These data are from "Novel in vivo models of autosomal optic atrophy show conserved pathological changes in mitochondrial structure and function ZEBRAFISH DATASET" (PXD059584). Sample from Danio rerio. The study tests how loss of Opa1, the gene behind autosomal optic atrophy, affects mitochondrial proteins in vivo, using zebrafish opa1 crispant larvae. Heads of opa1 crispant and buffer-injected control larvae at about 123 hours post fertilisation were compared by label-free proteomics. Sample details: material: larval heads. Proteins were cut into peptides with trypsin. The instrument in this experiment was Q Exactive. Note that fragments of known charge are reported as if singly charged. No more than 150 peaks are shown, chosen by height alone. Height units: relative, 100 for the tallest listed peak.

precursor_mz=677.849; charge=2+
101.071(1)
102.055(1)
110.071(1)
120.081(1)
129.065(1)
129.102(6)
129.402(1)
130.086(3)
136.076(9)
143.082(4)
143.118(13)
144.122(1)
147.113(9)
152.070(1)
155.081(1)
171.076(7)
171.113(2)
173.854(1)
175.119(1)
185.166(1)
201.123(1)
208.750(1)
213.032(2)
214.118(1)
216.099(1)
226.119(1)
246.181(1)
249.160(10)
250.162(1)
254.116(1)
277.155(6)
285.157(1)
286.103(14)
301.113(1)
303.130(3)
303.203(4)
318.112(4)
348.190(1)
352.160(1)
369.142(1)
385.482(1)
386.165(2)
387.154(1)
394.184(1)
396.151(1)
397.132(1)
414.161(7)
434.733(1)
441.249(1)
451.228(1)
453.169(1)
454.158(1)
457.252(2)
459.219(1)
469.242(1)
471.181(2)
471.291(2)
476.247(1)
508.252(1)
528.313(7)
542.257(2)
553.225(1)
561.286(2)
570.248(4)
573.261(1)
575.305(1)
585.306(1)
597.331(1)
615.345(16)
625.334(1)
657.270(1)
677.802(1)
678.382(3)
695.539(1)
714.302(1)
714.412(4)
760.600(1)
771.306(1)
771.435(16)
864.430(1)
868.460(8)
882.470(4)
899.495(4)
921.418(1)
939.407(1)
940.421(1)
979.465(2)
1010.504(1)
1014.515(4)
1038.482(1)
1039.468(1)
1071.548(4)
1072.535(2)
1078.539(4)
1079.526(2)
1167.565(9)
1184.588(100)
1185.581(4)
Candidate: YIVDSTTVQSNK
Posterior probability: 90%
Molecular formula: C58H95N15O22 | Matched intensity: 15% | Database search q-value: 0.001 | Protein match: Synaptopodin-2 (synpo2a, A0A8M3B1N0) | Protein positions: 1247-1258 | Taxon: Danio rerio | Neutral mass: 1353.683 Da
Matched peaks:
101.071 Q immonium
129.102 y1-H2O
130.086 y1-NH3
136.076 Y immonium
147.113 y1
249.160 a2
250.162 a2 isotope
277.155 b2
348.190 y3
459.219 y4-NH3
476.247 y4
979.465 y9
1078.539 y10